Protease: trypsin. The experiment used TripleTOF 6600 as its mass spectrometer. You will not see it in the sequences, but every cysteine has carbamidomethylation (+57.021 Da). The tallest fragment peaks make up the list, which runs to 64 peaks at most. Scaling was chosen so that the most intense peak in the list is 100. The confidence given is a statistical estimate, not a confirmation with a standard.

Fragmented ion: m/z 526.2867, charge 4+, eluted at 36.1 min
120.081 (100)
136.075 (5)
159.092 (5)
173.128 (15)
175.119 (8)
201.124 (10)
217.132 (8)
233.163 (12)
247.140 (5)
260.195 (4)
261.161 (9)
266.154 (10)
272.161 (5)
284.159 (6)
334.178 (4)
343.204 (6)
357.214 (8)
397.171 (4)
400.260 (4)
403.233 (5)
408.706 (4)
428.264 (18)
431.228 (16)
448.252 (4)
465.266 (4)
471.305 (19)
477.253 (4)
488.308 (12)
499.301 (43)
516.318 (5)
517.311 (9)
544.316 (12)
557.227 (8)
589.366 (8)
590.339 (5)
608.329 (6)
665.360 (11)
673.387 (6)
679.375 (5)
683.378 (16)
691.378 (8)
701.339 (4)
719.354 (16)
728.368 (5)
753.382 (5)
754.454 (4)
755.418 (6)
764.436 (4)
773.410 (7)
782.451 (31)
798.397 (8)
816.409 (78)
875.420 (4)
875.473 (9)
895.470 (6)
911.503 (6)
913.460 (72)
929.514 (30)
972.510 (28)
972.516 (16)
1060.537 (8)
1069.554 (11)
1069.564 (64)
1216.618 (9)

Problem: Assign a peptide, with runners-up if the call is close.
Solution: RTVAAPSVFIFPPSDEQLK [almost certain, 99%]

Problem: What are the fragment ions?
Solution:
mz,ion
120.081,imm F
173.128,internal TV-CO
201.124,internal TV
233.163,internal FI-CO
260.195,y_2
261.161,internal FI
272.161,internal TVA
284.159,internal PSV
334.178,internal SVF
397.171,internal PPSD
408.706,y_7++
428.264,b_4
431.228,internal PSVF
465.266,b_9++
471.305,a_5
499.301,b_5
544.316,internal PSVFI
665.360,b_7-H2O
683.378,b_7
691.378,internal PSVFIF
701.339,y_6-H2O
719.354,y_6
754.454,a_8
764.436,b_8-H2O
782.451,b_8
798.397,y_7-H2O
816.409,y_7
911.503,b_9-H2O
913.460,y_8
929.514,b_9
1060.537,y_9

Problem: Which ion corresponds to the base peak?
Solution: The identity of the m/z 120.081 peak is imm F: the immonium ion of phenylalanine.